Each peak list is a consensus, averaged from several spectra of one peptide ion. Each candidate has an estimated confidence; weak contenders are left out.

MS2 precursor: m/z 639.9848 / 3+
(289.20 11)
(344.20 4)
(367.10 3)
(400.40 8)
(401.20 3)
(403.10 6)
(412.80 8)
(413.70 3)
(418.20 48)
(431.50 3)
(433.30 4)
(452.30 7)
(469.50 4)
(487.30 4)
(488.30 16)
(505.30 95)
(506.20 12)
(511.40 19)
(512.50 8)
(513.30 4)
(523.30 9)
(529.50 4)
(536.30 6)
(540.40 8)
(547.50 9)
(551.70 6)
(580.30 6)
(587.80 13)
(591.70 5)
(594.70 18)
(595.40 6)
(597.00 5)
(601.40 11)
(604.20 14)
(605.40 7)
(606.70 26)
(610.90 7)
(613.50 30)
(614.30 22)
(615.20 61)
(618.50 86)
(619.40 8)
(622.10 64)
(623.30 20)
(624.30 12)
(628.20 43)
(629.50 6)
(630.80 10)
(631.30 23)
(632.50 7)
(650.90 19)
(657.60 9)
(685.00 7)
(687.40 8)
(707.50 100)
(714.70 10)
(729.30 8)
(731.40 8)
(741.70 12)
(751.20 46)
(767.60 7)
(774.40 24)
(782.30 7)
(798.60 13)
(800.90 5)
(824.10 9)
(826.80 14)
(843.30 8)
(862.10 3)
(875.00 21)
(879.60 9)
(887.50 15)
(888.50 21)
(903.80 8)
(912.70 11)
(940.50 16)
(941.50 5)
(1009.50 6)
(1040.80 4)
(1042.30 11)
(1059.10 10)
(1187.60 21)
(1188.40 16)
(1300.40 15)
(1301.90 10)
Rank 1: GSNLTDDELIELISENR
Confidence in the match: 99%
Intensity explained: 40%
Protein: DNA polymerase epsilon catalytic subunit A (pol2, P87154)
What each peak is: 707.50 b13++, 505.30 y4, 618.50 y5, 418.20 y3, 751.20 b14++, 1187.60 b11, 650.90 b12++, 594.70 b11++, 488.30 y4-NH3, 1188.40 b11 13C, 887.50 y15++, 506.20 y4 13C, 601.40 y5-NH3, 289.20 y2, 619.40 y5 13C, 731.40 y6, 344.20 a4

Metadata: The analysed material came from Schizosaccharomyces pombe. MS/MS fragmentation: CID. The fragment scans are low resolution (about ±0.5 m/z).